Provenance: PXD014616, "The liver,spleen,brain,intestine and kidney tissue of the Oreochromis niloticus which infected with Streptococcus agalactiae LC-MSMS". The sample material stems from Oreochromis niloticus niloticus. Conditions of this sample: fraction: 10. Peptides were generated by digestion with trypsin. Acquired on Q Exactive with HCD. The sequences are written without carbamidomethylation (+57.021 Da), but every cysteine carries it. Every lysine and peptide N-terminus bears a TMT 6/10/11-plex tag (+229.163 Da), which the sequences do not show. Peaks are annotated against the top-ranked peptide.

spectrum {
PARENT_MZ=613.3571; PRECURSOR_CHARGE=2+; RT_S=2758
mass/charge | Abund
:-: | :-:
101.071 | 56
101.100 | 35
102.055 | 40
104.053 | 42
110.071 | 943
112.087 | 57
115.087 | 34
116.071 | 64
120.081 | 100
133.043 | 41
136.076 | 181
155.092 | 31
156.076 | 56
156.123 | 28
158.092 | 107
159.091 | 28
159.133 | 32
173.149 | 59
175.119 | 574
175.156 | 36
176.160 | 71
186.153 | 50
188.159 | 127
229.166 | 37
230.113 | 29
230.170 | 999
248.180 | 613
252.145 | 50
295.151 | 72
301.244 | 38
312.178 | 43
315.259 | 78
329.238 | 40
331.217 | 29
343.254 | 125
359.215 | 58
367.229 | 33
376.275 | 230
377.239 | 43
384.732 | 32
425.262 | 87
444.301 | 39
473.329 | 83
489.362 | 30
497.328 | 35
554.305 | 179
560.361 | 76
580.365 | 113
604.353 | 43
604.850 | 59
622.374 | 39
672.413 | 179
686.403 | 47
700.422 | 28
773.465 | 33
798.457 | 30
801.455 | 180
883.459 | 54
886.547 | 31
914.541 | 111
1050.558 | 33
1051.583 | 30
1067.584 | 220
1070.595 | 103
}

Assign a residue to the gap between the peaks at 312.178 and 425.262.
Peak-to-peak difference 113.084; matches leucine or isoleucine (L/I), residue mass 113.084.

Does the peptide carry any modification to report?
No, none.

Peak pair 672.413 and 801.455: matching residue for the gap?
The peaks are 129.042 apart, matching glutamate (E) with residue mass 129.043.

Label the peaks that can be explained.
y1 at 175.119; y2 at 312.178; y3 at 425.262; y4 at 554.305; y7 at 883.459; b1 at 343.254; b2 at 444.301; b4 at 672.413; b5 at 801.455; b6 at 914.541; y1-NH3 at 158.092; y2-NH3 at 295.151; a1 at 315.259; a5 at 773.465; a6 at 886.547; precursor-H2O²⁺ at 604.353; precursor-NH3²⁺ at 604.850; imm. E at 102.055; imm. H at 110.071; imm. R-NH3 at 112.087; whole tag at 230.170

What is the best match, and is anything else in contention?
  LTLDELHR [secure, 99%]

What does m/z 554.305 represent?
The ion observed at m/z 554.305 is y4. It represents the last 4 residues (ELHR), charge 1+.

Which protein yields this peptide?
Sodium/potassium-transporting ATPase subunit alpha (ATP1A1, I3K3G3), residues 46 to 53.